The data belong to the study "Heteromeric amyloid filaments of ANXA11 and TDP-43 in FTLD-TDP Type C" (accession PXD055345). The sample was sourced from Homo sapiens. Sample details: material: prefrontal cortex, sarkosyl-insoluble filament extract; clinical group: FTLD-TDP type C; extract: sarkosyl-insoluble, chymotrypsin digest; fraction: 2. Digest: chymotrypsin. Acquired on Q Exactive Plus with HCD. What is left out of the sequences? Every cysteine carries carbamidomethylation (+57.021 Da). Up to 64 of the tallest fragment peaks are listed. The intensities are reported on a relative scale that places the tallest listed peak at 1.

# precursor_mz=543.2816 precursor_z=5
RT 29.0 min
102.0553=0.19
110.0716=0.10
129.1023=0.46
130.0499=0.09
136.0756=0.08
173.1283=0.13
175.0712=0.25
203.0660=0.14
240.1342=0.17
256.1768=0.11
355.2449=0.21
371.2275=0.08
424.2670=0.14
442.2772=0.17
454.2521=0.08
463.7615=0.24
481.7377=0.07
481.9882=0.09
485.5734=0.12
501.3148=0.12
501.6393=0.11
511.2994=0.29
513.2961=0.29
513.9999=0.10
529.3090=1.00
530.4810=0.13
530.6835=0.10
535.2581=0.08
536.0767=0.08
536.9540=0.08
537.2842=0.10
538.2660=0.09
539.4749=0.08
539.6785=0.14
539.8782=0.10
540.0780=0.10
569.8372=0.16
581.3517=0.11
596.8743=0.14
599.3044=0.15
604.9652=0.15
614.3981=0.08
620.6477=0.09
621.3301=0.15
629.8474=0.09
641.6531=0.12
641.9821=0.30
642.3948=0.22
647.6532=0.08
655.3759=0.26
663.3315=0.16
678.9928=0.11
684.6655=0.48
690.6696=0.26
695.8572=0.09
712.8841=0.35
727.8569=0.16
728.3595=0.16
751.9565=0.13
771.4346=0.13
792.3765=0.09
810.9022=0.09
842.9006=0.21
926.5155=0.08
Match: RVVSSIEQKTEGAEKKQQM(ox)AREY picked at isotope +1 (prob. 0.99)
Modifications: oxidation on M19; Chemical formula: C113H191N35O40S; Calculated monoisotopic mass: 2710.3708 Da; Bond coverage: 13 of 22; From protein: 14-3-3 protein zeta/delta (YWHAZ, P63104); Residues whose order the peaks leave open: R1-V2, G12-E14, K16-M19, A20-Y23
Peaks accounted for:
102.0553=0.19 imm E
110.0716=0.10 ?
129.1023=0.46 ?
130.0499=0.09 ?
136.0756=0.08 imm Y
173.1283=0.13 ?
175.0712=0.25 ?
203.0660=0.14 ?
240.1342=0.17 ?
256.1768=0.11 b2+
355.2449=0.21 b3+
371.2275=0.08 ?
424.2670=0.14 b4-H2O+
442.2772=0.17 b4+
454.2521=0.08 ?
463.7615=0.24 ?
481.7377=0.07 ?
481.9882=0.09 ?
485.5734=0.12 y12+++
501.3148=0.12 a5+
501.6393=0.11 ?
511.2994=0.29 b5-H2O+
513.2961=0.29 ?
513.9999=0.10 ?
529.3090=1.00 b5+
530.4810=0.13 ?
530.6835=0.10 ?
535.2581=0.08 y8++
536.0767=0.08 ?
536.9540=0.08 ?
537.2842=0.10 ?
538.2660=0.09 y4+
539.4749=0.08 prec-H2O^5
539.6785=0.14 prec-NH3^5
539.8782=0.10 prec-NH3^5 isotope
540.0780=0.10 prec-NH3^5 2nd isotope
569.8372=0.16 ?
581.3517=0.11 ?
596.8743=0.14 ?
599.3044=0.15 y9++
604.9652=0.15 y15+++
614.3981=0.08 a6+
620.6477=0.09 ?
621.3301=0.15 ?
629.8474=0.09 ?
641.6531=0.12 ?
641.9821=0.30 ?
642.3948=0.22 b6+
647.6532=0.08 y16+++
655.3759=0.26 ?
663.3315=0.16 ?
678.9928=0.11 ?
684.6655=0.48 ?
690.6696=0.26 y17+++
695.8572=0.09 y12-CH4SO++
712.8841=0.35 ?
727.8569=0.16 y12++
728.3595=0.16 y18+++
751.9565=0.13 ?
771.4346=0.13 b7+
792.3765=0.09 y13++
810.9022=0.09 y14-CH4SO++
842.9006=0.21 y14++
926.5155=0.08 ?